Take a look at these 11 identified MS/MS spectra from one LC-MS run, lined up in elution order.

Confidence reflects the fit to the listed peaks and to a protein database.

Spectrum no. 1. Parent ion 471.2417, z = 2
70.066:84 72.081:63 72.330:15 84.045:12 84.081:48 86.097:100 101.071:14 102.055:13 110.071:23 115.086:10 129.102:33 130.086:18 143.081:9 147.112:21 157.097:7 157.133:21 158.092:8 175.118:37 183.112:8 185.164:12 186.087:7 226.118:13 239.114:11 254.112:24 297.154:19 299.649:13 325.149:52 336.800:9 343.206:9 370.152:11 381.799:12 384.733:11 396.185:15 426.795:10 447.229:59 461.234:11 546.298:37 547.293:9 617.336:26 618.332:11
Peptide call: [Gln->pyro-Glu]-QAAAAVGQSR 0.99
Formula: C38H64N14O14
Intensity explained: 41%
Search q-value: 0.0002
Observed mass: 940.469 Da
Residues whose order the peaks leave open: Q1-A3, G7-S9
Labelled peaks:
m/z 175.118: y1 +R
m/z 447.229: y4 +GQS
m/z 546.298: y5 +V
m/z 617.336: y6 +A
m/z 254.112: b3 +[Gln->pyro-Glu]-QAA
m/z 325.149: b4 +A
m/z 396.185: b5 +A
m/z 158.092: y1-NH3
m/z 84.045: a1
m/z 226.118: a3
m/z 297.154: a4
m/z 72.081: V immonium
m/z 101.071: Q immonium

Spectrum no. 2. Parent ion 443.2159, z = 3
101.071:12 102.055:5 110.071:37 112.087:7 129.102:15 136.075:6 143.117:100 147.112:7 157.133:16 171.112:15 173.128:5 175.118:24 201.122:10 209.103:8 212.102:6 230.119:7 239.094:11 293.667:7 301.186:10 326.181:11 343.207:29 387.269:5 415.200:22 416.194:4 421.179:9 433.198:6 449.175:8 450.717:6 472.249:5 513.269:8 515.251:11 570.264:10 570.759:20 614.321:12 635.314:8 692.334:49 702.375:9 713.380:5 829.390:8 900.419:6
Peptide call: GLQEAHGYEPAR 0.99
Formula: C57H86N18O19
Intensity explained: 69%
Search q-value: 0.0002
Observed mass: 1326.626 Da
Residues whose order the peaks leave open: G1-L2, Q3-E4, P10-A11
Labelled peaks:
m/z 175.118: y1 +R
m/z 343.207: y3 +PA
m/z 472.249: y4 +E
m/z 635.314: y5 +Y
m/z 692.334: y6 +G
m/z 829.390: y7 +H
m/z 415.200: y7++
m/z 900.419: y8 +A
m/z 450.717: y8++
m/z 171.112: b2 +GL
m/z 326.181: y3-NH3
m/z 570.264: y10-H2O++
m/z 570.759: y10-NH3++
m/z 143.117: a2
m/z 209.103: AH internal
m/z 101.071: Q immonium
m/z 102.055: E immonium
m/z 110.071: H immonium
m/z 112.087: R-NH3 immonium
m/z 136.075: Y immonium

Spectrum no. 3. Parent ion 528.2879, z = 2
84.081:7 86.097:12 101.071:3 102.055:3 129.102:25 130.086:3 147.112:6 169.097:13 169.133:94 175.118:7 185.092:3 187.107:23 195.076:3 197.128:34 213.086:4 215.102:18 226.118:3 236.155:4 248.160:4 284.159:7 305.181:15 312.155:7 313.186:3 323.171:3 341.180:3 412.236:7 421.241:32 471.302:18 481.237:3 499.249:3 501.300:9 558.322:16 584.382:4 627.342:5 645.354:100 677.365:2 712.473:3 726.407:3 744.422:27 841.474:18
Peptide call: VDPVSGPVGTK 0.99
Formula: C46H78N12O16
Intensity explained: 84%
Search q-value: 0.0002
Observed mass: 1054.561 Da
Residues whose order the peaks leave open: V1-D2, P7-V8
Labelled peaks:
m/z 147.112: y1 +K
m/z 248.160: y2 +T
m/z 305.181: y3 +G
m/z 501.300: y5 +PV
m/z 558.322: y6 +G
m/z 645.354: y7 +S
m/z 744.422: y8 +V
m/z 841.474: y9 +P
m/z 421.241: y9++
m/z 215.102: b2 +VD
m/z 312.155: b3 +P
m/z 129.102: y1-H2O
m/z 130.086: y1-NH3
m/z 627.342: y7-H2O
m/z 726.407: y8-H2O
m/z 412.236: y9-H2O++
m/z 187.107: a2
m/z 284.159: a3
m/z 169.133: PV-CO internal
m/z 185.092: DP-CO internal
m/z 197.128: PV internal
m/z 213.086: DP internal
m/z 341.180: PVSG internal
m/z 84.081: K-NH3 immonium

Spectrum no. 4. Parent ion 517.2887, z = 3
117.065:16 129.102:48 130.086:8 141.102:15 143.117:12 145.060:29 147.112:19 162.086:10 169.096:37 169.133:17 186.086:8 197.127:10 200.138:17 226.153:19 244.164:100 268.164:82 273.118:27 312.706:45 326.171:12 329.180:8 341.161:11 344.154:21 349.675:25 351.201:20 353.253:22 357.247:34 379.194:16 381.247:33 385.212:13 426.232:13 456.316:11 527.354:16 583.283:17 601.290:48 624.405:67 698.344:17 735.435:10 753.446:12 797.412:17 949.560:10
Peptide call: SGQAKEPVEPAVLPK 0.99
Formula: C69H116N18O22
Intensity explained: 90%
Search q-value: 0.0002
Observed mass: 1548.844 Da
Residues whose order the peaks leave open: S1-G2, K5-E6
Labelled peaks:
m/z 147.112: y1 +K
m/z 244.164: y2 +P
m/z 357.247: y3 +L
m/z 456.316: y4 +V
m/z 527.354: y5 +A
m/z 624.405: y6 +P
m/z 312.706: y6++
m/z 753.446: y7 +E
m/z 949.560: y9 +PV
m/z 145.060: b2 +SG
m/z 273.118: b3 +Q
m/z 344.154: b4 +A
m/z 601.290: b6 +KE
m/z 698.344: b7 +P
m/z 349.675: b7++
m/z 797.412: b8 +V
m/z 129.102: y1-H2O
m/z 130.086: y1-NH3
m/z 226.153: y2-H2O
m/z 735.435: y7-H2O
m/z 583.283: b6-H2O
m/z 341.161: b7-NH3++
m/z 117.065: a2
m/z 141.102: PA-CO internal
m/z 169.096: PA internal
m/z 169.133: PV-CO internal
m/z 186.086: GQ internal
m/z 197.127: PV internal
m/z 200.138: AK internal
m/z 268.164: PAV internal
m/z 326.171: EPV internal
m/z 329.180: AKE internal
m/z 381.247: PAVL internal
m/z 426.232: AKEP internal

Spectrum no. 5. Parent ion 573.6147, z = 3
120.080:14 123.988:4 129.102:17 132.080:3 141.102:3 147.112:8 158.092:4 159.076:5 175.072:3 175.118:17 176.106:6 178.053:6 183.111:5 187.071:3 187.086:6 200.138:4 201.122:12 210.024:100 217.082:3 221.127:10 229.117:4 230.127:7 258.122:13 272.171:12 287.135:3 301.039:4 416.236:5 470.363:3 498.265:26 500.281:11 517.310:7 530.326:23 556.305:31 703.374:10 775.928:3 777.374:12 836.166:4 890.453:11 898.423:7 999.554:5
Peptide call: DLM[Oxidation]GATDPAKADAGTIR 0.90
Formula: C70H119N21O27S
Intensity explained: 17%
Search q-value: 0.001
Observed mass: 1717.822 Da
Residues whose order the peaks leave open: D1-L2, M3-D7, P8-A9, A11-D12, A13-I16
Labelled peaks:
m/z 175.118: y1 +R
m/z 517.310: y5
m/z 703.374: y7 +AD
m/z 416.236: y8++ +K
m/z 999.554: y10 +PA
m/z 500.281: y10++
m/z 229.117: b2 +DL
m/z 158.092: y1-NH3
m/z 201.122: a2

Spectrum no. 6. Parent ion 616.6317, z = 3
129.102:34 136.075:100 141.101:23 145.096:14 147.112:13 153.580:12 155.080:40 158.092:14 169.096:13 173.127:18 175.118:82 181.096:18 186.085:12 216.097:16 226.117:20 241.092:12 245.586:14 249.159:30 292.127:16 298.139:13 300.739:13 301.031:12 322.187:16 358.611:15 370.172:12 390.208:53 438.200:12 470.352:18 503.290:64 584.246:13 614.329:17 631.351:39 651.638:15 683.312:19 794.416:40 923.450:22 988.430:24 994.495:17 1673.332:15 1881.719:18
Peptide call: VGAENQTGPAEYQISQR 0.90
Formula: C77H122N24O29
Intensity explained: 64%
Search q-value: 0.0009
Observed mass: 1846.873 Da
Residues whose order the peaks leave open: V1-P9, S15-Q16
Labelled peaks:
m/z 175.118: y1 +R
m/z 390.208: y3 +SQ
m/z 503.290: y4 +I
m/z 631.351: y5 +Q
m/z 794.416: y6 +Y
m/z 923.450: y7 +E
m/z 994.495: y8 +A
m/z 158.092: y1-NH3
m/z 614.329: y5-NH3
m/z 129.102: a2
m/z 141.101: PA-CO internal
m/z 155.080: GP internal
m/z 169.096: PA internal
m/z 216.097: SQ internal
m/z 226.117: GPA internal
m/z 292.127: YQ internal
m/z 298.139: PAE internal
m/z 136.075: Y immonium

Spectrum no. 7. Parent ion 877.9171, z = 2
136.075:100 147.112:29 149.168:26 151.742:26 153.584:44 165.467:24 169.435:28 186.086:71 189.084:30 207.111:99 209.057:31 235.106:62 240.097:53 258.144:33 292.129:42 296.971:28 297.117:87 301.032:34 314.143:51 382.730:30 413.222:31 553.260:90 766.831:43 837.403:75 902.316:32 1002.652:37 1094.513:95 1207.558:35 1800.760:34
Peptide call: AYGQQIEQGQVDYQK 0.90
Formula: C76H115N21O27
Intensity explained: 53%
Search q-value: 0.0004
Observed mass: 1753.820 Da
Residues whose order the peaks leave open: A1-Y2, Q4-I6, E7-Q8, G9-V11, D12-Q14
Labelled peaks:
m/z 147.112: y1 +K
m/z 553.260: y4 +DYQ
m/z 837.403: y7 +GQV
m/z 1094.513: y9 +EQ
m/z 235.106: b2 +AY
m/z 292.129: b3 +G
m/z 258.144: y2-NH3
m/z 207.111: a2
m/z 186.086: GQ internal
m/z 314.143: GQQ internal
m/z 136.075: Y immonium

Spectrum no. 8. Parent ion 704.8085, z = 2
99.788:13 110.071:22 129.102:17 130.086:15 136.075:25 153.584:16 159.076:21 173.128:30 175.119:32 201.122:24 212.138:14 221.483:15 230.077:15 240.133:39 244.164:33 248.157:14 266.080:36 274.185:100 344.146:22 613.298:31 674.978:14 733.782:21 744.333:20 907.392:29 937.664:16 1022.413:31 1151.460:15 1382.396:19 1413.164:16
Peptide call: GTVEDYMSHDVR 0.99
Formula: C58H89N17O22S
Intensity explained: 59%
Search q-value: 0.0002
Observed mass: 1407.602 Da
Residues whose order the peaks leave open: G1-T2, S8-D10
Labelled peaks:
m/z 175.119: y1 +R
m/z 274.185: y2 +V
m/z 613.298: y5 +SHD
m/z 744.333: y6 +M
m/z 907.392: y7 +Y
m/z 1022.413: y8 +D
m/z 1151.460: y9 +E
m/z 159.076: b2 +GT
m/z 240.133: b3-H2O
m/z 173.128: TV-CO internal
m/z 201.122: TV internal
m/z 110.071: H immonium
m/z 136.075: Y immonium

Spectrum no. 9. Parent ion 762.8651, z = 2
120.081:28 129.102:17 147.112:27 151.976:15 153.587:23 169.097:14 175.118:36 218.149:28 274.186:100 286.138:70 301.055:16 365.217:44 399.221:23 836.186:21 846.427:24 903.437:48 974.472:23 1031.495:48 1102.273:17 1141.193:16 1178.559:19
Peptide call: TSTGFGAGGATVEDVR 0.90
Formula: C63H101N19O25
Intensity explained: 50%
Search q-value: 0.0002
Observed mass: 1523.716 Da
Residues whose order the peaks leave open: T1-G4, G9-D14
Labelled peaks:
m/z 175.118: y1 +R
m/z 274.186: y2 +V
m/z 846.427: y8
m/z 903.437: y9 +G
m/z 974.472: y10 +A
m/z 1031.495: y11 +G
m/z 1178.559: y12 +F
m/z 120.081: F immonium

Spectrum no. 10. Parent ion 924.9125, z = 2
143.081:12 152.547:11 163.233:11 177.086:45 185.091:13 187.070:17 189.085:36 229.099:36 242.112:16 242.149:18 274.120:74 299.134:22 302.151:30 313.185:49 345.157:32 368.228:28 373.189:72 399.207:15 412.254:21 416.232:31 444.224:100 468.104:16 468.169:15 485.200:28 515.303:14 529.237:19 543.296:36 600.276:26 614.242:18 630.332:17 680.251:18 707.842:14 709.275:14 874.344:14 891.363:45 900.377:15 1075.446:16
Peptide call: AAMVAVSSGPSPSNGEETSA 0.90
Formula: C74H121N21O32S
Intensity explained: 59%
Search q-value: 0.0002
Observed mass: 1847.810 Da
Residues whose order the peaks leave open: S7-G9, P10-S11, P12-T18, S19-A20
Labelled peaks:
m/z 177.086: y2 +SA
m/z 891.363: y9
m/z 1075.446: y11 +PS
m/z 143.081: b2 +AA
m/z 274.120: b3 +M
m/z 373.189: b4 +V
m/z 444.224: b5 +A
m/z 543.296: b6 +V
m/z 874.344: y9-NH3
m/z 416.232: a5
m/z 185.091: PS internal
m/z 187.070: GE internal
m/z 189.085: TS internal
m/z 242.112: SGP internal
m/z 299.134: PSN internal
m/z 302.151: AMV internal
m/z 614.242: PSNGEE internal

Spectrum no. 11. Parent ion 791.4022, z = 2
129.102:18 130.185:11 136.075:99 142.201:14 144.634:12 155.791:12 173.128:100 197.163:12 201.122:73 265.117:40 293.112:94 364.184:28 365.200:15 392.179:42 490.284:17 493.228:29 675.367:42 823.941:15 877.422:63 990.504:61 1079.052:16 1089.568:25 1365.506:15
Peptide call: TVYEVISDGQETIK 0.99
Formula: C69H112N16O26
Intensity explained: 86%
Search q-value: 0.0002
Observed mass: 1580.790 Da
Residues whose order the peaks leave open: T1-V2, S7-D8, G9-Q10, E11-K14
Labelled peaks:
m/z 490.284: y4
m/z 675.367: y6 +GQ
m/z 877.422: y8 +SD
m/z 990.504: y9 +I
m/z 1089.568: y10 +V
m/z 201.122: b2 +TV
m/z 364.184: b3 +Y
m/z 493.228: b4 +E
m/z 129.102: y1-H2O
m/z 173.128: a2
m/z 265.117: YE-CO internal
m/z 293.112: YE internal
m/z 392.179: VYE internal
m/z 136.075: Y immonium

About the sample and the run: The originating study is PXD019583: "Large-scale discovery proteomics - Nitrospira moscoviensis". Material from Nitrospira moscoviensis was analysed. Experimental condition: run type: fraction series; strain: M-1; genome: NZ_CP011801.1; material: cells; medium: NOB mineral salts medium with nitrite; setting: membrane bioreactor, steady state; extract: soluble protein fraction, high pH reversed-phase fractionated; fraction: high pH fraction 2. The proteins had been digested by trypsin. Measured on Q Exactive.